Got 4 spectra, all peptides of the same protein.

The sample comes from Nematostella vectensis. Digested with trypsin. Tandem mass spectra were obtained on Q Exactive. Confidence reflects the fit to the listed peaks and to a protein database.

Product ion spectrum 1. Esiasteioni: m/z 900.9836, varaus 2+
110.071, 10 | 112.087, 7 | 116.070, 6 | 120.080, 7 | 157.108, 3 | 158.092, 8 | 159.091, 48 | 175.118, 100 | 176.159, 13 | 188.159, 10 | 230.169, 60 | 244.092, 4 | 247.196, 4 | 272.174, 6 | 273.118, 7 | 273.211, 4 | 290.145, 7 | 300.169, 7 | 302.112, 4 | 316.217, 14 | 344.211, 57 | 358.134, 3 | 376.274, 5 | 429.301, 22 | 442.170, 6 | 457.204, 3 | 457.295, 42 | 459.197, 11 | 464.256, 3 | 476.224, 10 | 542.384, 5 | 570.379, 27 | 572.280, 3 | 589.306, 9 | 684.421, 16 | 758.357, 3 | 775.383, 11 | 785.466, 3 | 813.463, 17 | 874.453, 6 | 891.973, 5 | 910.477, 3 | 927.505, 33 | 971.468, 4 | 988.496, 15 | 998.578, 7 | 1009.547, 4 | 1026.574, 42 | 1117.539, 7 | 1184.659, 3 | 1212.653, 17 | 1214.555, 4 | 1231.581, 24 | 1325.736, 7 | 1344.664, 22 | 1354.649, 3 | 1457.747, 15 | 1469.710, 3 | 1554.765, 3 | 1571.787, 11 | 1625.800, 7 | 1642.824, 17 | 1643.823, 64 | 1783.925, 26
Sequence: [+229.1629]-NLLNENVWLWDR [high, 99%]
Interpreted peaks: 112.087: R-NH3 immonium, 157.108: y1-H2O, 158.092: y1-NH3, 159.091: W immonium, 175.118: y1, 230.169: intact tag, 244.092: internal-NE, 272.174: internal-WL-CO, 273.118: y2-NH3, 290.145: y2, 300.169: internal-WL, 302.112: internal-WD, 316.217: a1, 344.211: b1, 358.134: internal-NEN, 429.301: a2, 457.204: internal-NENV, 457.295: b2, 459.197: y3-NH3, 476.224: y3, 542.384: a3, 570.379: b3, 572.280: y4-NH3, 589.306: y4, 684.421: b4, 758.357: y5-NH3, 775.383: y5, 785.466: a5, 813.463: b5, 874.453: y6, 891.973: prec-H2O(2+), 910.477: b6-NH3, 927.505: b6, 971.468: y7-NH3, 988.496: y7, 998.578: a7, 1009.547: b7-NH3, 1026.574: b7, 1117.539: y8, 1184.659: a8, 1212.653: b8, 1214.555: y9-NH3, 1231.581: y9, 1325.736: b9, 1344.664: y10, 1457.747: y11

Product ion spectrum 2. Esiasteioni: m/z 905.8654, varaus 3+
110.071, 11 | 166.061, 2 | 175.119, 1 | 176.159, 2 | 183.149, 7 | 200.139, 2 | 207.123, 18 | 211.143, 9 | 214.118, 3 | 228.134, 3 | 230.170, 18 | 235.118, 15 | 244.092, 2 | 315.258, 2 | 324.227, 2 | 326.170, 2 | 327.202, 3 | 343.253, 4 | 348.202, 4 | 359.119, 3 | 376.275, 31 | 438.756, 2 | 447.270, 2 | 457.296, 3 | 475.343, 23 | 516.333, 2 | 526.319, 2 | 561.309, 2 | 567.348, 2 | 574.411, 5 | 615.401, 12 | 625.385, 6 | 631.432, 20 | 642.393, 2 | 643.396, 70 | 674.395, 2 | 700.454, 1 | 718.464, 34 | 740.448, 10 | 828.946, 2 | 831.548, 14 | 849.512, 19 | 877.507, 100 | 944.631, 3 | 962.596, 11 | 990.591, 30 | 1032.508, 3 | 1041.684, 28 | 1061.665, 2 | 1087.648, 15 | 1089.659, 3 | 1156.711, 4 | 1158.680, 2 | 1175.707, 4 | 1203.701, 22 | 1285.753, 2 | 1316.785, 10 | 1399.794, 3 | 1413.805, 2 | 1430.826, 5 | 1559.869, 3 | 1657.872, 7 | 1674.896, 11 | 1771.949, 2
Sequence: [+229.1629]-LNSVPHIVNLNEDPLLSGVVK[+229.1629] [high, 99%]
Interpreted peaks: 110.071: H immonium, 183.149: internal-PL-CO, 200.139: internal-NL-CO, 207.123: internal-PH-CO, 211.143: internal-PL, 214.118: internal-VN, 228.134: internal-NL, 230.170: intact tag, 235.118: internal-PH, 244.092: internal-NE, 315.258: a1, 324.227: internal-PLL, 326.170: internal-DPL, 327.202: internal-IVN, 343.253: b1, 348.202: internal-PHI, 359.119: internal-NED, 376.275: y1, 447.270: internal-VPHI, 457.296: b2, 475.343: y2, 516.333: a3, 526.319: b3-H2O, 561.309: internal-PHIVN, 567.348: internal-PLLSGV, 574.411: y3, 615.401: a4, 625.385: b4-H2O, 631.432: y4, 643.396: b4, 674.395: internal-PHIVNL, 700.454: y5-H2O, 718.464: y5, 740.448: b5, 828.946: b13-H2O(2+), 831.548: y6, 849.512: a6, 877.507: b6, 944.631: y7, 962.596: a7, 990.591: b7, 1041.684: y8, 1061.665: a8, 1089.659: b8, 1156.711: y9, 1175.707: a9, 1203.701: b9, 1285.753: y10, 1316.785: b10, 1399.794: y11, 1413.805: b11-NH3, 1430.826: b11, 1559.869: b12, 1657.872: b13-NH3, 1674.896: b13, 1771.949: b14

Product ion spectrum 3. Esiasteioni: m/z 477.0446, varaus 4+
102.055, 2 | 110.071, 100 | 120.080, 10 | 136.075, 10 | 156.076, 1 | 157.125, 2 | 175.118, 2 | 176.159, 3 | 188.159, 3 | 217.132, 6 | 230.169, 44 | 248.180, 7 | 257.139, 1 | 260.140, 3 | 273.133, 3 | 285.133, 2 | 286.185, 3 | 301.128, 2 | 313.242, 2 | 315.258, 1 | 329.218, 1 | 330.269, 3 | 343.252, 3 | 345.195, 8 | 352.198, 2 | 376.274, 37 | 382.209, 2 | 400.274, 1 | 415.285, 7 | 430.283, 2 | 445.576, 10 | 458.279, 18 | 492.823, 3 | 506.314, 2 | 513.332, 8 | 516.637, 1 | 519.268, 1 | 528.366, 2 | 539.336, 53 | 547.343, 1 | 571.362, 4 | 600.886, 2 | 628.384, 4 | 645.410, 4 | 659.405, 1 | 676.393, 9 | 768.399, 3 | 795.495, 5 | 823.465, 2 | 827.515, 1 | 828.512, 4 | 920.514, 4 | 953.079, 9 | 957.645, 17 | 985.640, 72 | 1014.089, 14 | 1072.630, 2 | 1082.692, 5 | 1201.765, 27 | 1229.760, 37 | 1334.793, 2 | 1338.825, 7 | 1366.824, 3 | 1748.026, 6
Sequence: [+229.1629]-DLLGK[+229.1629]PFHYK[+229.1629] [high, 99%]
Interpreted peaks: 110.071: H immonium, 120.080: F immonium, 136.075: Y immonium, 230.169: intact tag, 257.139: internal-FH-CO, 273.133: internal-HY-CO, 285.133: internal-FH, 301.128: internal-HY, 345.195: b1, 376.274: y1, 415.285: internal-GK[+229.1629], 430.283: a2, 458.279: b2, 528.366: internal-LGK[+229.1629], 539.336: y2, 571.362: b3, 628.384: b4, 659.405: internal-GK[+229.1629]PF, 676.393: y3, 823.465: y4, 920.514: y5, 953.079: prec(2+), 957.645: a5, 985.640: b5, 1082.692: b6, 1201.765: a7, 1229.760: b7, 1334.793: y7, 1338.825: a8, 1366.824: b8

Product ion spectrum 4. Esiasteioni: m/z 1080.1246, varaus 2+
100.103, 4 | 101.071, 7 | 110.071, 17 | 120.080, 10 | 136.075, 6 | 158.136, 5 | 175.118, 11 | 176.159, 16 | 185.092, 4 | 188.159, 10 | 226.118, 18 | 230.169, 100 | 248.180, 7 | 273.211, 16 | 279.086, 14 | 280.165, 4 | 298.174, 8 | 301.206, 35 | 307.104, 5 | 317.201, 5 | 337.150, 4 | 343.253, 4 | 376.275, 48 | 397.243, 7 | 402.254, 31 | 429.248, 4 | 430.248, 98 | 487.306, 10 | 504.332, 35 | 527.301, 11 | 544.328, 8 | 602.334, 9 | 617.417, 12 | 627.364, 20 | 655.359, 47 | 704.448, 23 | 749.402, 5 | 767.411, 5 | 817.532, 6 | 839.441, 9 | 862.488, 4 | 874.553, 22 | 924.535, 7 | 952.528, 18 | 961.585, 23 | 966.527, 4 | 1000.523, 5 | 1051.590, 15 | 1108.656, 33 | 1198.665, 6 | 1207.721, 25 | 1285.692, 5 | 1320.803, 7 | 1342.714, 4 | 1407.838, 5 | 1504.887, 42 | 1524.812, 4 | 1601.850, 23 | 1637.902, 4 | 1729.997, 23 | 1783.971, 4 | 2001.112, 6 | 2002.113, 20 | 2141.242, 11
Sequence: [+229.1629]-AEPQPSIVFSGLSIQK[+229.1629] [high, 99%]
Interpreted peaks: 101.071: Q immonium, 120.080: F immonium, 185.092: internal-PS, 226.118: internal-PQ, 230.169: intact tag, 273.211: a1, 280.165: internal-PSI-H2O, 298.174: internal-PSI, 301.206: b1, 376.275: y1, 397.243: internal-PSIV, 402.254: a2, 430.248: b2, 487.306: y2-NH3, 504.332: y2, 527.301: b3, 617.417: y3, 627.364: a4, 655.359: b4, 704.448: y4, 817.532: y5, 839.441: b6, 874.553: y6, 924.535: a7, 952.528: b7, 961.585: y7, 1051.590: b8, 1108.656: y8, 1198.665: b9, 1207.721: y9, 1285.692: b10, 1320.803: y10, 1342.714: b11, 1407.838: y11, 1504.887: y12, 1524.812: b13-H2O, 1637.902: b14-H2O, 1729.997: y14, 1783.971: b15

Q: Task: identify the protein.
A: Kinesin-like protein 6 (NEMVEDRAFT_v1g245960, A7SL10).

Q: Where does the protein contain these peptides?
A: LNSVPHIVNLNEDPLLSGVVK (449-469), AEPQPSIVFSGLSIQK (484-499), NLLNENVWLWDR (649-660), DLLGKPFHYK (759-768).

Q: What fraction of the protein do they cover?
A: Of 983 residues, they cover 59 (6%).